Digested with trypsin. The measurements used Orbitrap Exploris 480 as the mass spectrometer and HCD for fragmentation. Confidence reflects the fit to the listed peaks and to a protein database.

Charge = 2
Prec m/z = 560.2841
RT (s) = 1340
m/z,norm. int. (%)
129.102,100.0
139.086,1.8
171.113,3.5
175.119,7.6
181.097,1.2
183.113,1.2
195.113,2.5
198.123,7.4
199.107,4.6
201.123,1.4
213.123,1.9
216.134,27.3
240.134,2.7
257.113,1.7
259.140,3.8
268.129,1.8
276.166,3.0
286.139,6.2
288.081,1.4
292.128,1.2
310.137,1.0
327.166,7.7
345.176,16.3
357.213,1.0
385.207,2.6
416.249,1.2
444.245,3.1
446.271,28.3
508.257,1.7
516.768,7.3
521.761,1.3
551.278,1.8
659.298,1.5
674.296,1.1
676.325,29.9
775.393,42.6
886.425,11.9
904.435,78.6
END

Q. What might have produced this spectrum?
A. SKEVDDGITR
Assignment confidence: 99%

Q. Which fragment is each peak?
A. 171.113: int. GI; 175.119: y1; 198.123: b2-H2O; 199.107: b2-NH3; 216.134: b2; 259.140: y2-NH3; 276.166: y2; 286.139: int. DGI; 288.081: int. DDG; 327.166: b3-H2O; 345.176: b3; 357.213: int. KEV; 416.249: a4; 444.245: b4; 446.271: y4; 508.257: y9-NH3^2; 516.768: y9^2; 551.278: precursor-H2O^2; 659.298: y6-NH3; 674.296: b6; 676.325: y6; 775.393: y7; 886.425: y8-H2O; 904.435: y8

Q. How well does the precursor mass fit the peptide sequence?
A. m/z (calc) = 560.2857; error = -2.8 ppm.

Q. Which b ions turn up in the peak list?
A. b2, b3, b4 and b6.